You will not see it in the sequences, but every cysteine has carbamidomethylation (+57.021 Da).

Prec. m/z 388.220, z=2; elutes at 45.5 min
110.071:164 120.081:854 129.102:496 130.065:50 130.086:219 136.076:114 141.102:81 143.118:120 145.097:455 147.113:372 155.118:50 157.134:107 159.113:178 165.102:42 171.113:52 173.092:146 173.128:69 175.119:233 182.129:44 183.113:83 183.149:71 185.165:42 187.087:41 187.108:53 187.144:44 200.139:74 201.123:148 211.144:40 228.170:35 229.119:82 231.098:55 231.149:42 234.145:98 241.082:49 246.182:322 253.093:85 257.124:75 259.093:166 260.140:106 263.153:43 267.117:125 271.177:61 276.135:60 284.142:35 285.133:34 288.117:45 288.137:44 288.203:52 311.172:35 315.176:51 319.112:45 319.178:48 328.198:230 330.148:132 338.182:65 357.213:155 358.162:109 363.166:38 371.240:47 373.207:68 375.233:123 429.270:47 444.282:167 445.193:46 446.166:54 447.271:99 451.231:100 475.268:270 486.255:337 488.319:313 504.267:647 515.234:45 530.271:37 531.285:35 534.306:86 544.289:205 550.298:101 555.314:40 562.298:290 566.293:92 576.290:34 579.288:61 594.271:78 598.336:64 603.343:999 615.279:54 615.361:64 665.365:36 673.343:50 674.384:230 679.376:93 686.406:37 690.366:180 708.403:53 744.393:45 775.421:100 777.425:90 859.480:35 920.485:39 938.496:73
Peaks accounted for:
mz,ion
175.12,y1 +R
288.20,y2 +L
375.23,y3 +S
488.32,y4 +L
603.34,y5 +D
674.38,y6 +A
173.09,b2 +TA
288.12,b3 +D
271.18,y2-NH3
145.10,a2
Top hit: TADLSLR, probability 99%
Modified residues: none | Molecular formula: C32H58N10O12 | Monoisotopic mass: 774.4236 Da | Matched intensity: 21% | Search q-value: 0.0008 | Termini: one end was not made by the enzyme

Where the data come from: The digestion used trypsin. Acquisition was done on Orbitrap Exploris 480.